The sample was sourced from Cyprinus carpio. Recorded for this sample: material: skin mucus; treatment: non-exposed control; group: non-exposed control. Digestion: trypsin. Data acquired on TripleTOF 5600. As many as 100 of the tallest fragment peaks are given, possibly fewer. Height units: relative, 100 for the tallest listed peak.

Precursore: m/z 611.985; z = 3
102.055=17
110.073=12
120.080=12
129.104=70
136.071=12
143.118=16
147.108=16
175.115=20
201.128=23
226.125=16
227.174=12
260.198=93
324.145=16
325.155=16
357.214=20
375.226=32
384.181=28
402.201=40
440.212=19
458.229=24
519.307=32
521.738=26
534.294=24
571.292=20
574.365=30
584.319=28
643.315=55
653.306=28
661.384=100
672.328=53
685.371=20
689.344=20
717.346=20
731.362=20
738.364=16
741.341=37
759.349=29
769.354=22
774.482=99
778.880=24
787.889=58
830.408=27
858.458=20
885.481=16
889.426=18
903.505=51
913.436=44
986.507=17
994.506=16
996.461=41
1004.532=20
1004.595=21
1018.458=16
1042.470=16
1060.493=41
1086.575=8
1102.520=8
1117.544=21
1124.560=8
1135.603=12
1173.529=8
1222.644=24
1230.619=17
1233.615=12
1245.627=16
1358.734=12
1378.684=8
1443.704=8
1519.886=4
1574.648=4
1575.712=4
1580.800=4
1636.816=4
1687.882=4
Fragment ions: y2 +LK = 260.198; y3 +D = 375.226; y5 +AK = 574.365; y6 +S = 661.384; y7 +I = 774.482; y8 +E = 903.505; b4 = 458.229; b6 +VD = 672.328; b7 +S = 759.349; b8 +A = 830.408; b10 +TE = 1060.493; b15++ = 787.889; b16 +L = 1687.882; y1-H2O = 129.104; y3-H2O = 357.214; y13-H2O = 1358.734; b4-H2O = 440.212; b7-H2O = 741.341; b9-H2O = 913.436; b10-H2O = 1042.470; b10-H2O++ = 521.738; b15-H2O++ = 778.880; a7 = 731.362; SAKD internal = 402.201; immonium E = 102.055
Assignment: [+42.0106]-ADTKVDSATEISAKDLK
P(correct): 99%
Mods: acetylation on the N-terminus
Theoretical neutral mass: 1832.9367 Da
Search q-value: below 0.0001
Residues whose order the peaks leave open: A1-K4, V5-D6, A13-K14